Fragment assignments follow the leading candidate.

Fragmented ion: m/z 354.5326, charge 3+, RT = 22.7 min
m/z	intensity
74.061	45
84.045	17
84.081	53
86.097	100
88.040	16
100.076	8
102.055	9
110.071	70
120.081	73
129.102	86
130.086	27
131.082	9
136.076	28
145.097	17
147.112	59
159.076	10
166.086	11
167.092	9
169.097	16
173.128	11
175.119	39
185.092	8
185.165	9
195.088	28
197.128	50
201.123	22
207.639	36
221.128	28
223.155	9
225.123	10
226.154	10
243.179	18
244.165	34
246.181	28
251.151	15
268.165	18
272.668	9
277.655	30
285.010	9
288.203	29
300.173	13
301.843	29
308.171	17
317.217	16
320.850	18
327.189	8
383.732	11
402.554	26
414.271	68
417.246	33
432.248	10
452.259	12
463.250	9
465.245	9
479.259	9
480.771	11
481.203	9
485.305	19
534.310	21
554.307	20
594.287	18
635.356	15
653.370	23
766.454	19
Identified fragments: 147.112 -> y1; 74.061 -> y1^2; 479.259 -> y4; 129.102 -> y1-18; 130.086 -> y1-17; 201.123 -> y2-17; 84.081 -> imm. K-17; 120.081 -> imm. F; 136.076 -> imm. Y
Proposed peptides:
* KYKYNFAK: 0.35

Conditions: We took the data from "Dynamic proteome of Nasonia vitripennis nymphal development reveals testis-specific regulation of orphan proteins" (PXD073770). Organism(s): Nasonia vitripennis. The proteins were cleaved with trypsin. The mass spectrometer was Q Exactive HF.